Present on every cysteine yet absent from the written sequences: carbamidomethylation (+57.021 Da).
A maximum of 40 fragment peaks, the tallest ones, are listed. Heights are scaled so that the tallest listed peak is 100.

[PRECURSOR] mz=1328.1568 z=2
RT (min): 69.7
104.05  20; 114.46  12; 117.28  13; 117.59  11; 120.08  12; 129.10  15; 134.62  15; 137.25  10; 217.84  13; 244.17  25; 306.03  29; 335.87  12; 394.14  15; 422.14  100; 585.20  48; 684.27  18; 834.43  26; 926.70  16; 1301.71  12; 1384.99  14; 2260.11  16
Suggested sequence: (+27.99)-DFMYVSQDPKDQLLLGPTYATPK (0.40); or something unlisted (0.60)
Measured neutral mass: 2654.299 Da
Ions assigned: imm(M) at 104.05, imm(F) at 120.08, y1-18 at 129.10, y2 at 244.17, a3 at 394.14, b3 at 422.14, b4 at 585.20, b5 at 684.27, y8 at 834.43

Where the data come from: This one is from Homo sapiens. Conditions of this sample: run type: fraction series; material: kidney cortex biopsy, pooled; fraction: gel slice 14. Digest: trypsin. Mass spectrometer used: Q Exactive HF.